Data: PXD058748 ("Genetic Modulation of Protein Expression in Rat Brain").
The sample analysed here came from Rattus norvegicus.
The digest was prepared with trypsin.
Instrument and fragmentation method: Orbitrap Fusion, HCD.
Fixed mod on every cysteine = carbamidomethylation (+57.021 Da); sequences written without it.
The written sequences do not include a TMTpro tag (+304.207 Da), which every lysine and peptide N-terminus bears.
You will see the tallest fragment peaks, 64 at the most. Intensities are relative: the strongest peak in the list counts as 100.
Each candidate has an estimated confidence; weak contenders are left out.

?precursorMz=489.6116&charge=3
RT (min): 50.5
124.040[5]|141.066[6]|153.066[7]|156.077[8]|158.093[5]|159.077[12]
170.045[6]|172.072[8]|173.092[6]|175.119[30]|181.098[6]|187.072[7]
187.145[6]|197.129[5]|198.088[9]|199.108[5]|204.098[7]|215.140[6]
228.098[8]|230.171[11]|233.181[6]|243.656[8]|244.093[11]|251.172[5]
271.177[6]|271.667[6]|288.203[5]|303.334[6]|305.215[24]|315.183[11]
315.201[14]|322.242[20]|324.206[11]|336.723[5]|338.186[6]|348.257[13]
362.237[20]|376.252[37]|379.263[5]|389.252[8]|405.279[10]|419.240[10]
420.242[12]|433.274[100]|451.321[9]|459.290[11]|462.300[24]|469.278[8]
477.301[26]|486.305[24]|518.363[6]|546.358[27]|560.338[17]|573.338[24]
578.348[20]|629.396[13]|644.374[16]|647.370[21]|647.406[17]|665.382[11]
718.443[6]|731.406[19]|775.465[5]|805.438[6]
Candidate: ATTSASASPTLR (almost certain, 99%)
Modified residues: only the fixed ones; Chemical formula: C55[13C]7H108N16[15N]2O22; Calculated mass: 1465.8061 Da; Precursor error: +4.7 ppm; Matched intensity: 41%; Protein's organism: Rattus norvegicus; Order taken from the database: none
Peak assignments: 158.093 [y1-NH3], 175.119 [y1], 243.656 [y4^2], 271.177 [y2-NH3], 288.203 [y2], 305.215 [cleaved tag], 348.257 [a1], 376.252 [b1], 389.252 [y3], 459.290 [b2-H2O], 469.278 [y4-NH3], 477.301 [b2], 486.305 [y4], 560.338 [b3-H2O], 573.338 [y5], 578.348 [b3], 644.374 [y6], 647.370 [b4-H2O], 665.382 [b4], 731.406 [y7], 805.438 [b6-H2O]